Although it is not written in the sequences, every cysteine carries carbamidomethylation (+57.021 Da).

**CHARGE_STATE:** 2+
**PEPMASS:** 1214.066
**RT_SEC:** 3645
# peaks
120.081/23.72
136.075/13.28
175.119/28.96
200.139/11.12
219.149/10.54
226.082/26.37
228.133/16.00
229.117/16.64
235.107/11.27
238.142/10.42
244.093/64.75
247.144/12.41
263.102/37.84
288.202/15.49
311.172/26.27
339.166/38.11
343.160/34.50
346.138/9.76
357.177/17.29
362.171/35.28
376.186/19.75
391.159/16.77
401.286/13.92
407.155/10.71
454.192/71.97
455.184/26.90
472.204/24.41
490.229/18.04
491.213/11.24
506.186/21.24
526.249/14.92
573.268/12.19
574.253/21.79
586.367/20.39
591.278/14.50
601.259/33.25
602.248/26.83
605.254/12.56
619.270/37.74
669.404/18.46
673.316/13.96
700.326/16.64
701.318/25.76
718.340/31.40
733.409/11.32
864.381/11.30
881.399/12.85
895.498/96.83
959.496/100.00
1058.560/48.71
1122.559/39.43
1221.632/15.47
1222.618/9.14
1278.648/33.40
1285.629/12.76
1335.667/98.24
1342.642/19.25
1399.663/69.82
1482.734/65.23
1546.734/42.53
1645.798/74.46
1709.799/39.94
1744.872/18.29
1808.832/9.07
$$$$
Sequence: ENIDFVYFGGYYPEM[Oxidation]GQILR, firm, 99%
Calculated monoisotopic mass: 2426.1253 Da | Intensity explained: 86% | Bond coverage: 16 of 19 | Measured neutral mass: 2426.117 Da | Order not shown by the fragments: E1-N2, P13-E14, G16-Q17
Identified fragments:
| m/z | ion |
|---|---|
| 959.50 | y8 |
| 1335.67 | y12-CH4SO |
| 895.50 | y8-CH4SO |
| 1645.80 | y14-CH4SO |
| 454.19 | b4-H2O |
| 1399.66 | y12 |
| 1482.73 | y13-CH4SO |
| 244.09 | b2 |
| 1058.56 | y9-CH4SO |
| 1546.73 | y13 |
| 1709.80 | y14 |
| 1122.56 | y9 |
| 339.17 | b3-H2O |
| 263.10 | int. DF |
| 619.27 | b5 |
| 362.17 | int. DFV |
| 343.16 | int. NID |
| 1278.65 | y11-CH4SO |
| 601.26 | b5-H2O |
| 718.34 | b6 |
| 175.12 | y1 |
| 602.25 | b5-NH3 |
| 226.08 | b2-H2O |
| 701.32 | b6-NH3 |
| 472.20 | b4 |
| 120.08 | imm(F) |
| 586.37 | y5 |
| 376.19 | int. IDF |
| 1342.64 | y11 |
| 669.40 | y6-CH4SO |
| 1744.87 | y15-CH4SO |
| 490.23 | int. NIDF |
| 357.18 | b3 |
| 229.12 | int. ID |
| 228.13 | int. NI |
| 288.20 | y2 |
| 591.28 | a5 |
| 401.29 | y3 |
| 136.08 | imm(Y) |
| 881.40 | b7 |
| 1285.63 | y10 |
| 247.14 | int. FV |
| 733.41 | y6 |
| 864.38 | b7-NH3 |
| 235.11 | int. DF-CO |
| 200.14 | int. NI-CO |
| 219.15 | int. FV-CO |

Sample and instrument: Proteins were proteolysed with trypsin. Acquisition: HCD on Q Exactive.